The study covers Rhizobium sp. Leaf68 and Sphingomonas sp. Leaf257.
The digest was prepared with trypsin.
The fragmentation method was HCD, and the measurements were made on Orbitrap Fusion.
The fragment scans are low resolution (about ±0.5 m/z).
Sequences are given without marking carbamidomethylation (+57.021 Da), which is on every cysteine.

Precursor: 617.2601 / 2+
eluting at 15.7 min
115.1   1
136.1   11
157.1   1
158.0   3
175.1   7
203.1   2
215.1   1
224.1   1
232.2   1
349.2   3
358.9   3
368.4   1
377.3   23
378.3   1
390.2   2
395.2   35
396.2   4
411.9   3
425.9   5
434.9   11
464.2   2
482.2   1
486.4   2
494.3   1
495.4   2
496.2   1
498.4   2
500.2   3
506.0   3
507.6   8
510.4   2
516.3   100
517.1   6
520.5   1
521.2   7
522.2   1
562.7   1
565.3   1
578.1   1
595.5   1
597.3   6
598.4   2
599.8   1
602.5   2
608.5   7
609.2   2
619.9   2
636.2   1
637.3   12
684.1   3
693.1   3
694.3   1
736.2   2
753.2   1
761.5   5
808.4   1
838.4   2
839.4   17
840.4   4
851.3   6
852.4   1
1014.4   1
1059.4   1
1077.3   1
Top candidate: SDYN[Deamidated]RSDYGR (almost certain)
Mods: deamidation on N4
Theoretical neutral mass: 1232.5058 Da
Error: -0.1 ppm
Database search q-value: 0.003
Neutral mass: 1232.506 Da
Fragment matches: 136.1: Y immonium, 158.0: y1-17, 203.1: b2, 377.3: y6^2 or y3-18, 395.2: y3, 396.2: y3+i, 425.9: y7-18^2, 434.9: y7^2, 507.6: y8-18^2, 516.3: y8^2, 597.3: y5, 598.4: y5+i, 637.3: b5, 839.4: b7, 840.4: b7+i, 851.3: y7-17, 852.4: y7-17+i